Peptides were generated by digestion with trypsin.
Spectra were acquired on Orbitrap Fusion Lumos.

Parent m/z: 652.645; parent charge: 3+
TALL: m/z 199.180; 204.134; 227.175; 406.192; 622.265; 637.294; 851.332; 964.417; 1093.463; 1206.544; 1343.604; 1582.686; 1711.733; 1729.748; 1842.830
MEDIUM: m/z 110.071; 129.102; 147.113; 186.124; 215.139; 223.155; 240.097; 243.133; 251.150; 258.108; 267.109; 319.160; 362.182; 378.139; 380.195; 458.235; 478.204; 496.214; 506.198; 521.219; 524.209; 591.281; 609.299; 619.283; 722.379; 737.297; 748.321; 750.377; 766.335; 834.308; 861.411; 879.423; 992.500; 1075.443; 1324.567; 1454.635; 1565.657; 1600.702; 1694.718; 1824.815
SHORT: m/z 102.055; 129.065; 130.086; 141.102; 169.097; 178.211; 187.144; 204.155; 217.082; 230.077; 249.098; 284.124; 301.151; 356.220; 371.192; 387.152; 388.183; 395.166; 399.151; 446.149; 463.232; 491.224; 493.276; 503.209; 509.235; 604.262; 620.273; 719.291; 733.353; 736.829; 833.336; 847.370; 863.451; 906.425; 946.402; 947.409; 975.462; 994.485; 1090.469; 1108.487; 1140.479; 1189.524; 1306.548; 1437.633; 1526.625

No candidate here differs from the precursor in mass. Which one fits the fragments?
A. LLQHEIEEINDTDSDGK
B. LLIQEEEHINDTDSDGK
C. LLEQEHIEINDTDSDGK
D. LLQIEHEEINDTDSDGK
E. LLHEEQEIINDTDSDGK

C, that is, LLEQEHIEINDTDSDGK. Matched ions (b and y): 15 for A, 13 for B, 20 for C, 15 for D and 17 for E.

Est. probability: 99%
Fragment assignments:
- y1, 147.113
- y2, 204.134
- y3, 319.160
- y4, 406.192
- y5, 521.219
- y6, 622.265
- y7, 737.297
- y8, 851.332
- y9, 964.417
- y10, 1093.463
- y11, 1206.544
- y12, 1343.604
- y13^2+, 736.829
- y14, 1600.702
- y15, 1729.748
- y16, 1842.830
- b2, 227.175
- b3, 356.220
- b6, 750.377
- b8, 992.500
- y1-18, 129.102
- y1-17, 130.086
- y2-18, 186.124
- y3-18, 301.151
- y4-18, 388.183
- y5-18, 503.209
- y6-18, 604.262
- y8-17, 834.308
- y9-18, 946.402
- y10-18, 1075.443
- y11-17, 1189.524
- y13-18, 1454.635
- y14-18, 1582.686
- y15-18, 1711.733
- y16-18, 1824.815
- b6-17, 733.353
- a2, 199.180
- a6, 722.379
- int LE-28, 215.139
- int DT, 217.082
- int HI-28, 223.155
- int ND, 230.077
- int EQ-18, 240.097
- int LE, 243.133
- int EH-18, 249.098
- int HI, 251.150
- int EQ, 258.108
- int EH, 267.109
- int EHI-18, 362.182
- int LEQ, 371.192
- int EHI, 380.195
- int EQE, 387.152
- int QEH, 395.166
- int NDTD, 446.149
- int HIEI, 493.276
- int EHIE, 509.235
- int EQEH, 524.209
- immonium E, 102.055
- immonium H, 110.071